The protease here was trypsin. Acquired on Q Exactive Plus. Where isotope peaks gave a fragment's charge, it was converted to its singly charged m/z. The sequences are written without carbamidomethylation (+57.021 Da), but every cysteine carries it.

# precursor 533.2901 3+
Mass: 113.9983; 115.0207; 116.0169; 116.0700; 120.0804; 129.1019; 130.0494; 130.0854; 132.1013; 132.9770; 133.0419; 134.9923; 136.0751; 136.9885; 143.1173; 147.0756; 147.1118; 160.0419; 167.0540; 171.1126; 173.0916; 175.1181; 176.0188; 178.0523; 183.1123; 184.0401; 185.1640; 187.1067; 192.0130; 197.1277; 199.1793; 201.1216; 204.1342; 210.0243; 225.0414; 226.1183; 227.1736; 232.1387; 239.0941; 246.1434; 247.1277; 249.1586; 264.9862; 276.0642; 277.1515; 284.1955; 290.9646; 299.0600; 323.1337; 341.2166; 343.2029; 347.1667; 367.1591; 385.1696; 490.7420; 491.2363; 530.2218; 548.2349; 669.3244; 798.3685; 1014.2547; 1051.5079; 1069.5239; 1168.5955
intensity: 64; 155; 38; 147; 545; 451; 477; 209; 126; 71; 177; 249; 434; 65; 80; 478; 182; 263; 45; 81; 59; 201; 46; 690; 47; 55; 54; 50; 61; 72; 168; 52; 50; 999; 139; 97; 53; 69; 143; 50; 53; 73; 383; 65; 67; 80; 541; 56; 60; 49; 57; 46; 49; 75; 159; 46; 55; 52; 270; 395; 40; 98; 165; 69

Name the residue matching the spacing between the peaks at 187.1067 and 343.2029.
They sit 156.0962 apart, and that matches arginine (R) (residue mass 156.1011).

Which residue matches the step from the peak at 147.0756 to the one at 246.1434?
The peaks are 99.0678 apart, matching valine (V) with residue mass 99.0684.

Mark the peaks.
147.0756 = y1, 246.1434 = y2, 187.1067 = b2, 343.2029 = b3, 669.3244 = b6, 798.3685 = b7, 1069.5239 = b10, 1168.5955 = b11, 130.0494 = y1-NH3, 490.7420 = b9-H2O 2+, 491.2363 = b9-NH3 2+, 1051.5079 = b10-H2O, 284.1955 = internal AVL

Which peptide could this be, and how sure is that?
- SVRPNDEVTAVLAVQ | 99%

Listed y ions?
y1 and y2.

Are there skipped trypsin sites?
Missed cleavages: none.